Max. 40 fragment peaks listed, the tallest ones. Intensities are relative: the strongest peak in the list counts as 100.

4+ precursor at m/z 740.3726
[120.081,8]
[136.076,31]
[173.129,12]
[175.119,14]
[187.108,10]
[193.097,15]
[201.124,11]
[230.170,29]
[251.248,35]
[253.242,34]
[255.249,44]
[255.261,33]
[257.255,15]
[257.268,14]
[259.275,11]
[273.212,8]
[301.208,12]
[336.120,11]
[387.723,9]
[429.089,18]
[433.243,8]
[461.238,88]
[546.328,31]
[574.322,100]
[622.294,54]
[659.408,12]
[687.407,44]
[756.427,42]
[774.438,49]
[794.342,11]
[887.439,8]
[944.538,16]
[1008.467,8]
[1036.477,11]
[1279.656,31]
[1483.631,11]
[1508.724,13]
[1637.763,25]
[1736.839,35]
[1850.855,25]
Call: [TMT6plex]-AC[Carbamidomethyl]LISLGYDVENDK[TMT6plex]QGDGEFNR [0.99]
Elemental formula: C121[13C]8H202N32[15N]2O43S
Monoisotopic mass: 2957.4595 Da
Precursor mass error: +0.6 ppm
Matched intensity: 71%
Bond coverage: 14 of 21
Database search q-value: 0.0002
Protein match: Actinin alpha 4 (A0A3Q2DD20)
Protein positions: 779-800
What each peak is:
mz,ion
120.081,imm(F)
136.076,imm(Y)
173.129,internal IS-CO
175.119,y(1)
201.124,internal IS
230.170,whole tag
273.212,a(1)
301.208,b(1)
336.120,internal GYD
433.243,a(2)
461.238,b(2)
546.328,a(3)
574.322,b(3)
622.294,y(5)
659.408,a(4)
687.407,b(4)
756.427,b(5)-H2O
774.438,b(5)
794.342,y(7)
944.538,b(7)
1036.477,y(16)++
1279.656,y(9)
1508.724,y(11)
1637.763,y(12)
1736.839,y(13)

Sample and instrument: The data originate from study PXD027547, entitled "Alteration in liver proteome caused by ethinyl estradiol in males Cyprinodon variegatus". The specimen is from Cyprinodon variegatus. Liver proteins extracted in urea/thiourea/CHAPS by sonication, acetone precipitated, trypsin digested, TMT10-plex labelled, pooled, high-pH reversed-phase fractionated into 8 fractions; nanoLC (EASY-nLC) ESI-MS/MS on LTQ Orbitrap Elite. The sample: run type: fraction series; material: liver; sex: male; TMT mix: 5 ethinyl estradiol 100 ng/L pools and 5 solvent control (DMSO) pools; time: 7 days exposure. Proteolysis: trypsin. Mass spectrometer used: LTQ Orbitrap Elite.